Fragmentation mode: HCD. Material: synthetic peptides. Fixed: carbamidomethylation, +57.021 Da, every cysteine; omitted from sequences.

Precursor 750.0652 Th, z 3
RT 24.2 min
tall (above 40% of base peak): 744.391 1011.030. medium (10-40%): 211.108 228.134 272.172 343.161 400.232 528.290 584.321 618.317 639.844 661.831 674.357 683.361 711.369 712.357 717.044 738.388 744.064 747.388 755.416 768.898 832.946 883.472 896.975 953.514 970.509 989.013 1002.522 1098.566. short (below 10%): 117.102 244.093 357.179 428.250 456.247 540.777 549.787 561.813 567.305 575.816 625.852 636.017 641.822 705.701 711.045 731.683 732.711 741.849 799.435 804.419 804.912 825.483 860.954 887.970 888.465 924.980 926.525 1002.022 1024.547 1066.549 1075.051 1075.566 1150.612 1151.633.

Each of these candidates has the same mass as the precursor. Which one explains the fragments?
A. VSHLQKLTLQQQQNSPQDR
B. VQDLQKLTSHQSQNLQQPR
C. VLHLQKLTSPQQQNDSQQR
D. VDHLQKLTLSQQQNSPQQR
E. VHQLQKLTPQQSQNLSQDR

B, that is, VQDLQKLTSHQSQNLQQPR.

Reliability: 0.99
What each peak is: 211.108: b2-NH3 | 228.134: b2 | 244.093: int(QD) | 272.172: y2 | 343.161: b3 | 357.179: int(QDL) | 400.232: y3 | 428.250: a4 | 456.247: b4 | 528.290: y4 | 540.777: y9-H2O^2+ | 549.787: y9^2+ | 567.305: b10-NH3^2+ | 575.816: b10^2+ | 618.317: y10^2+ | 636.017: y16^3+ | 639.844: b11^2+ | 661.831: y11^2+ | 674.357: b12-H2O^2+ | 683.361: b12^2+ | 712.357: y12^2+ | 717.044: y18^3+ | 738.388: y6-NH3 | 744.064: precursor-H2O^3+ | 744.391: precursor-NH3^3+ | 747.388: b13^2+ | 755.416: y6 | 768.898: y13^2+ | 804.419: b14^2+ | 825.483: b7 | 832.946: y14^2+ | 860.954: b15^2+ | 883.472: y7 | 887.970: y15-H2O^2+ | 888.465: y15-NH3^2+ | 896.975: y15^2+ | 924.980: b16^2+ | 926.525: b8 | 953.514: y16^2+ | 970.509: y8 | 989.013: b17^2+ | 1002.022: y17-H2O^2+ | 1002.522: y17-NH3^2+ | 1011.030: y17^2+ | 1066.549: y18-NH3^2+ | 1075.051: y18^2+ | 1098.566: y9 | 1150.612: b10